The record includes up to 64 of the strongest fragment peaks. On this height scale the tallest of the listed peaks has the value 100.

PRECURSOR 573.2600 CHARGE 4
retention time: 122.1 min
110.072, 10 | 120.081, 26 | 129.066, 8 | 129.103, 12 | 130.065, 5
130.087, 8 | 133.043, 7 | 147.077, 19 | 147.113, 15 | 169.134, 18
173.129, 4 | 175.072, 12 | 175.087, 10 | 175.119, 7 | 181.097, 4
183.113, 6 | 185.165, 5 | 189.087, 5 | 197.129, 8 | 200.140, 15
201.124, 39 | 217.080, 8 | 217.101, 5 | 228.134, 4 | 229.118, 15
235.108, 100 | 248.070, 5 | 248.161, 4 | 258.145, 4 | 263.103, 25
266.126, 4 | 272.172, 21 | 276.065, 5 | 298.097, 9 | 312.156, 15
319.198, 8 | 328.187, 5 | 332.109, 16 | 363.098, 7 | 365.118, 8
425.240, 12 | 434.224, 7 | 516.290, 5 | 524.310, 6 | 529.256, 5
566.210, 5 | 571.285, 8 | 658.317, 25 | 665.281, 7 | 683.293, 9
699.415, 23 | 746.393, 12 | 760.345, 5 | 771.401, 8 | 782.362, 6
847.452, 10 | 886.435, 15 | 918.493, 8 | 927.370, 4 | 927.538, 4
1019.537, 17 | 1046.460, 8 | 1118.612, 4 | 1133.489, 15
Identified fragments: {"110.07": "Imm-H", "120.08": "Imm-F", "129.10": "y1-H2O", "130.09": "y1-NH3", "133.04": "Imm-C(cam)", "147.11": "y1", "235.11": "a2", "248.16": "y2", "258.15": "int. GTV", "263.10": "b2", "319.20": "y3", "363.10": "int. SC[Carbamidomethyl]D", "434.22": "y4", "571.29": "y5", "658.32": "y6", "771.40": "y7", "886.44": "y8", "1046.46": "y9", "1133.49": "y10"}
Peptide call: DFVC[Carbamidomethyl]HQGTVLSC[Carbamidomethyl]DISHDATK
ID confidence: 0.99
Close rivals: -
Mods: carbamidomethylation on C4 and carbamidomethylation on C12 | Molecular formula: C95H148N28O34S2 | Error: -2.0 ppm | Bonds covered: 11 of 19 | From protein: Apoptotic protease-activating factor 1 (APAF1, O14727) | Position in protein: 1080-1099 | Precursor neutral mass: 2289.011 Da | Stretches of unproven order: D1-F2, V3-L10
Probable second peptide in the scan: SSPVDLVTATDQKVEK [z=3] - b2 175.07, y7 847.45, y8 918.49, y9 1019.54, y10 1118.61

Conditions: Sample species: Homo sapiens. The sample was digested using trypsin. The experiment used HCD for fragmentation.